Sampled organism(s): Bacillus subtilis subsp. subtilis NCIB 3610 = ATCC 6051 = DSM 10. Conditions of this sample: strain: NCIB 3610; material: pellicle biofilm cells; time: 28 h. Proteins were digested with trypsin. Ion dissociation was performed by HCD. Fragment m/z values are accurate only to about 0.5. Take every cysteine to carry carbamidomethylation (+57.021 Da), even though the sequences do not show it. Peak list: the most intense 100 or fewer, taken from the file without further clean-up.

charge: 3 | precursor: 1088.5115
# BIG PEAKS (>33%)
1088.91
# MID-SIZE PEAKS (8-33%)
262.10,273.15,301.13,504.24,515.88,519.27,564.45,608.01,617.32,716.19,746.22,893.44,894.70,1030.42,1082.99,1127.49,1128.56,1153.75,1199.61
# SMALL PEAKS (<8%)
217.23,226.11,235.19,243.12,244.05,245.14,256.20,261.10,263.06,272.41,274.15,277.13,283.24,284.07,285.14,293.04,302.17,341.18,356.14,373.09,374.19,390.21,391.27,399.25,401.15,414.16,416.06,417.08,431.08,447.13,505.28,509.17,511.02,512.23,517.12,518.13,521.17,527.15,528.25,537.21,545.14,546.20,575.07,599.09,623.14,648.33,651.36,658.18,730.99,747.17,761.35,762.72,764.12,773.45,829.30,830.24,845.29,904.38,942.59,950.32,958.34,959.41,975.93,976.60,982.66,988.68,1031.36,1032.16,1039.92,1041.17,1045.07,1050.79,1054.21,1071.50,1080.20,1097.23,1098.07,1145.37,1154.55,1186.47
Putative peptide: NWDEEGNLLNKYEIDTDSPHFEILESR 99%
Molecular formula: C143H211N37O51; Theoretical neutral mass: 3262.5055 Da; Precursor mass error: +2.2 ppm; Backbone bonds with an ion: 19 of 26; From protein: Immunity protein YwqK (ywqK, P96723); Residues: 118-144; Organism: Bacillus subtilis; Neutral mass: 3262.513 Da; Stretches of unproven order: N1-W2, E5-N7, E13-I14, D15-D17, S26-R27
Interpreted peaks: 273.15 a(2)+ | 262.10 y(2)+ | 515.88 y(8)++ or y(13)+++ | 564.45 y(9)++ | 301.13 b(2)+ | 893.44 y(7)+ | 894.70 y(15)++ | 1127.49 y(9)+ | 746.22 y(6)+ | 608.01 y(10)++ | 617.32 y(5)+ | 504.24 y(4)+ | 1030.42 y(8)+ | 1153.75 y(19)++ | 391.27 y(3)+ | 284.07 b(2)-NH3+ | 1097.23 y(18)++ | 416.06 b(3)+ | 545.14 b(4)+ | 975.93 y(16)++ | 747.17 y(6)+ isotope | 244.05 y(2)-H2O+ | 773.45 y(13)++ | 1039.92 y(17)++ | 1031.36 y(8)+ isotope | 958.34 b(8)+ | 1071.50 b(9)+ | 527.15 b(4)-H2O+ | 505.28 y(4)+ isotope | 546.20 b(4)+ isotope | 845.29 b(7)+ | 959.41 b(8)+ isotope